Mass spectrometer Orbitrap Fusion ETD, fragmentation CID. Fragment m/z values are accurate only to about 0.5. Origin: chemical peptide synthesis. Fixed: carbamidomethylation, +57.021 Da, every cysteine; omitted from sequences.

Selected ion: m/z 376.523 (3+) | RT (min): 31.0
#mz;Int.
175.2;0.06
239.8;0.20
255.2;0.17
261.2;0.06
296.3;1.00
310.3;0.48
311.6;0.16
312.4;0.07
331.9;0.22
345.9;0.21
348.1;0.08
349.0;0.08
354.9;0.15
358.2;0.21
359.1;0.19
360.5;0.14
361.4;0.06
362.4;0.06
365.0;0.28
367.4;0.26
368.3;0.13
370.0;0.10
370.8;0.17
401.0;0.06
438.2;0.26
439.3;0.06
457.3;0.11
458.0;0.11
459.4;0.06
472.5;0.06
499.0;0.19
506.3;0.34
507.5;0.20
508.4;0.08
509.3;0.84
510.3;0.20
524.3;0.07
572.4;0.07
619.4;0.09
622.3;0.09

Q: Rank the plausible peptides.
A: MRAFLACMK [99%]

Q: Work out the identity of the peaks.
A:
ion	m/z
y4(2+)	255.2
y2-17	261.2
b5(2+)	310.3
y5(2+)	311.6
b6(2+)	345.9
precursor-18(3+)	370.8
y3	438.2
y3 M+1	439.3
y8(2+)	499.0
b4	506.3
y4	509.3
y4 M+1	510.3
b5	619.4
y5	622.3